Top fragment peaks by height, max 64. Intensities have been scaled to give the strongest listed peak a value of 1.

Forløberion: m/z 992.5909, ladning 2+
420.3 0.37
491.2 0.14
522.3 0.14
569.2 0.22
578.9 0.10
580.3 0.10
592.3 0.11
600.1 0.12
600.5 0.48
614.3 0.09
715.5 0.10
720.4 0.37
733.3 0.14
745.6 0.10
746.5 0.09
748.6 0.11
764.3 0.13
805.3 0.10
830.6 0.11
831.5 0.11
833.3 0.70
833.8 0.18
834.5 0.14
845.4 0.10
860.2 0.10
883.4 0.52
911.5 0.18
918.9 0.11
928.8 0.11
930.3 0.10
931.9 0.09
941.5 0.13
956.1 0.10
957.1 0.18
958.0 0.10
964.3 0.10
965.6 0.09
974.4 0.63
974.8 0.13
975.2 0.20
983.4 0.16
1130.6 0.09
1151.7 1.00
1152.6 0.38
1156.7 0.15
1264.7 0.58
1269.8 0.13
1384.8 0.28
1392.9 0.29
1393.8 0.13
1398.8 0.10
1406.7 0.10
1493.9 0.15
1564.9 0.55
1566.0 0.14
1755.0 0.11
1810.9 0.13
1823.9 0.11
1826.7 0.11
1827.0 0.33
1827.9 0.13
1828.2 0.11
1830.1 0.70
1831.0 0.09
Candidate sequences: {"(+304.21)-DATQLPLLLDLLAGAR": "99%"}
Mods: a TMTpro tag on the N-terminus
Calculated monoisotopic mass: 1983.1689 Da
Intensity explained: 48%
Protein: Methylaspartate mutase, S subunit (KY5_6021, A0A291QH47)
Residues: 126-141
Protein's organism: Streptomyces formicae
Observed mass: 1983.167 Da
Annotated peaks: 1151.7 = y11 | 833.3 = b5 | 1264.7 = y12 | 1564.9 = y15 | 600.5 = y6 | 1152.6 = y11+i | 420.3 = b1 | 720.4 = b4 | 1392.9 = y13 | 1384.8 = b10 | 983.4 = p-H2O^2 | 1156.7 = b8 | 1493.9 = y14 | 491.2 = b2 | 1566.0 = y15+i | 1393.8 = y13+i | 941.5 = y9 | 1269.8 = b9 | 592.3 = b3 | 715.5 = y7

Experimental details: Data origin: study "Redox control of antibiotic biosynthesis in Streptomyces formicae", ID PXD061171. Source species: Streptomyces formicae. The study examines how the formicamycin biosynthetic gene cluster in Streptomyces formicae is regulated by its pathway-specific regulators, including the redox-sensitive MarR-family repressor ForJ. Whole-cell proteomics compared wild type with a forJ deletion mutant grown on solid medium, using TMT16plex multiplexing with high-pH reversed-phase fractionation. Recorded for this sample: material: whole-cell biomass; medium: SFM agar; time: 5 days growth. Enzyme: trypsin. Setup: Orbitrap Eclipse, CID. Fragment m/z values are accurate only to about 0.5.